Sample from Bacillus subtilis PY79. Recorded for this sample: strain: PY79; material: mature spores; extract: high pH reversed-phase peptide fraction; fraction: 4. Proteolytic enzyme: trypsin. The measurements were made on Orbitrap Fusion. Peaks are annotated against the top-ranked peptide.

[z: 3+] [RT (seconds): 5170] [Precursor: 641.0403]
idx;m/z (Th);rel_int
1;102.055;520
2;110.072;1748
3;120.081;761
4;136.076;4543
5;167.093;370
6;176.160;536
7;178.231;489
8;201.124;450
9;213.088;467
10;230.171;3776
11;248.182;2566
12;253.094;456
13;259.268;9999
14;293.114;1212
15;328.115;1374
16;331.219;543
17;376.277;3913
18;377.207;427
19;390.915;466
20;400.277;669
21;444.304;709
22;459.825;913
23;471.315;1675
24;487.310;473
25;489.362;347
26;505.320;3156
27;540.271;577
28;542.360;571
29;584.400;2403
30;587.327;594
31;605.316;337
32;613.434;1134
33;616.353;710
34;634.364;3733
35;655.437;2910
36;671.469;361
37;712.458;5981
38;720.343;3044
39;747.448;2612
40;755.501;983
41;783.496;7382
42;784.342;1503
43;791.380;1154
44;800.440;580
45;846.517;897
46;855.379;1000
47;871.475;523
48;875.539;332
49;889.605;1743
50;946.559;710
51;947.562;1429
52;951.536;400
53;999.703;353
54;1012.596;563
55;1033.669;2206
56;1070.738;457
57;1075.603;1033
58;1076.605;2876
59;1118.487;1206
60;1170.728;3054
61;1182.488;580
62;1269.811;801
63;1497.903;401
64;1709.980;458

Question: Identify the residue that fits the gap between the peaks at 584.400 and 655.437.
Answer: It works out to 71.037, which fits alanine (A) (residue mass 71.037).

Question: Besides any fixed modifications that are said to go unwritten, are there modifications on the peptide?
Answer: Yes. To be listed: a TMT 6/10/11-plex tag on the N-terminus and a TMT 6/10/11-plex tag on K14.

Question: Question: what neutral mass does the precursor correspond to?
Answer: Mass (neutral) 1920.099 Da, computed as (m/z − 1.00728) × 3.

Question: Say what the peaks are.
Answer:
376.277 → y1
505.320 → y2
634.364 → y3
747.448 → y4
846.517 → y5
400.277 → b2
471.315 → b3
584.400 → b4
655.437 → b5
712.458 → b6
783.496 → b7
946.559 → b8
1075.603 → b9
487.310 → y2-H2O
616.353 → y3-H2O
755.501 → a7
293.114 → int. YE
102.055 → immonium E
136.076 → immonium Y
230.171 → intact tag

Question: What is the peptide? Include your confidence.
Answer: [TMT6plex]-GIALAGAYEVLEEK[TMT6plex]
How sure: 99%